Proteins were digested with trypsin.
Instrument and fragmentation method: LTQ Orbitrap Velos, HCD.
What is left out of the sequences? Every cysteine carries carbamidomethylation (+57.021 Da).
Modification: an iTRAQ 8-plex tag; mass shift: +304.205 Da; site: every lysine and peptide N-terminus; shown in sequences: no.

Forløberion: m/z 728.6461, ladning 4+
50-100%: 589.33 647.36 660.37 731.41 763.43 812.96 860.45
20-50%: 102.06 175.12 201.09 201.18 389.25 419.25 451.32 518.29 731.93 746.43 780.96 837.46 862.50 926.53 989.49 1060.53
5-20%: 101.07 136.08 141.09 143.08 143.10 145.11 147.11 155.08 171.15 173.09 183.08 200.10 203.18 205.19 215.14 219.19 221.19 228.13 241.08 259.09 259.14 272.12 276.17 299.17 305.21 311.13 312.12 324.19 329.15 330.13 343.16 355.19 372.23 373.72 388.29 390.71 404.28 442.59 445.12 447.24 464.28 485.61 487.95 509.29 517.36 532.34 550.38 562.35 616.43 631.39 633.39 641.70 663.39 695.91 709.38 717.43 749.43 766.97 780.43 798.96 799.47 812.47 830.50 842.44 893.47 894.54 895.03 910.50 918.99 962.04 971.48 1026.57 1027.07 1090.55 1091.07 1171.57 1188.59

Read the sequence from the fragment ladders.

A neutral mass of 2910.555 Da follows from the precursor at m/z 728.6461 with charge 4+.

We read the y series from the C-terminus, starting from water plus a proton (19.018):
y1 175.12: +156.10 = R
y2 276.17: +101.05 = T
y3 389.25: +113.08 = L/I
y4 518.29: +129.04 = E
y5 589.33: +71.04 = A
y6 660.37: +71.04 = A
y7 731.41: +71.04 = A
y8 860.45: +129.04 = E
y9 989.49: +129.04 = E
y10 1060.53: +71.04 = A
y11 1188.59: +128.06 = Q
Delta (MH+ - last y): 1722.97 = unidentified residues

b series | from N-terminus | start H+ (1.007):
b1 419.25: +418.24 = N with the terminal +304.21
b2 532.34: +113.09 = L/I
b3 647.36: +115.02 = D
b4 746.43: +99.07 = V
b5 893.47: +147.04 = M(+15.99)

Across the two ladders, b 893.47 to the complement of y 1188.59: 830.51 = unidentified residues

Combined: NLDVM(ox)[gap 830.51]QAEEAAAELTR. These steps give only the mass of each gap. L = Leu or Ile.

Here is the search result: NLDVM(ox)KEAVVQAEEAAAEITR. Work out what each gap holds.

Gap 830.51 -> K(itraq8)EAVV (830.517)
Its calculated mass is 2910.558 Da, and the precursor gives 2910.555.

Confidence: 0.99
Explained peaks:
b8²⁺	763.43
b9²⁺	812.96
y7	731.41
y6	660.37
y5	589.33
b3	647.36
y8	860.45
y4	518.29
y3	389.25
b4	746.43
b1	419.25
int EA	201.09
y1	175.12
y9	989.49
b10²⁺	862.50
y10	1060.53
b11²⁺	926.53
imm(E)	102.06
b6²⁺	663.39
int VQ	228.13
intact tag	305.21
b2	532.34
y2-NH3	259.14
y2	276.17
int AEE-H2O	312.12
int EA-CO	173.09
int EE	259.09
int EAA	272.12
int AEE	330.13
int EE-H2O	241.08
y8-H2O	842.44
b13²⁺ isotope	1027.07
y9-H2O	971.48
y11	1188.59
int EAAA	343.16
imm(Q)	101.07
int QA	200.10
y11-NH3	1171.57
int EA-H2O	183.08
int QAE	329.15
int AA	143.08
int KEA	633.39
b5	893.47
int QAE-H2O	311.13
int VQA	299.17
int M(ox)KEA	780.43
b13²⁺	1026.57
y3-NH3	372.23
int KE	562.35
b12²⁺	962.04
int M(ox)KE	709.38
int IT	215.14